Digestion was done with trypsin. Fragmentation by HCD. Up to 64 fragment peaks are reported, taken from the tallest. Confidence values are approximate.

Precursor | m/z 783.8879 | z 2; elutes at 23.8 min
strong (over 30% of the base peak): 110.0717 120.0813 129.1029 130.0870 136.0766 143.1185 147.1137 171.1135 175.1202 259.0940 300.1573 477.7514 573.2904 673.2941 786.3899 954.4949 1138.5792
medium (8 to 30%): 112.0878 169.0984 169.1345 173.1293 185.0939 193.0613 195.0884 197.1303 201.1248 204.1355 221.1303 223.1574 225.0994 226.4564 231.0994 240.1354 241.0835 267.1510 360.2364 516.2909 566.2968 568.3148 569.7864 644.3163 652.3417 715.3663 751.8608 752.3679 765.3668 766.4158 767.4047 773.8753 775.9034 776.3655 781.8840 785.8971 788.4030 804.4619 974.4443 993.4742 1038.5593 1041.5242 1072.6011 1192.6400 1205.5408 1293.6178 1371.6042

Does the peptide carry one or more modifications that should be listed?
None to report.

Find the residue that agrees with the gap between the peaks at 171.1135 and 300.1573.
The step is 129.0438; glutamate (E) has residue mass 129.0426 and matches it.

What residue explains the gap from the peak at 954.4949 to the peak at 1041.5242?
The interval measures 87.0293 and matches serine (S), residue mass 87.0320.

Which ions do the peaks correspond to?
129.1029 (y1-H2O) | 171.1135 (b2) | 143.1185 (a2) | 1138.5792 (y12) | 573.2904 (y5) | 147.1137 (y1) | 954.4949 (y10) | 300.1573 (b3) | 130.0870 (y1-NH3) | 477.7514 (y10 2+) | 715.3663 (y7) | 1041.5242 (y11) | 240.1354 (int PAA) | 569.7864 (y12 2+)

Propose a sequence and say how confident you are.
AVEEPSPAAAAPAEEK
Probability correct: 99%

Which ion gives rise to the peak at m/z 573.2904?
The peak at m/z 573.2904 comes from y5, that is, the last 5 residues (PAEEK), charge 1+.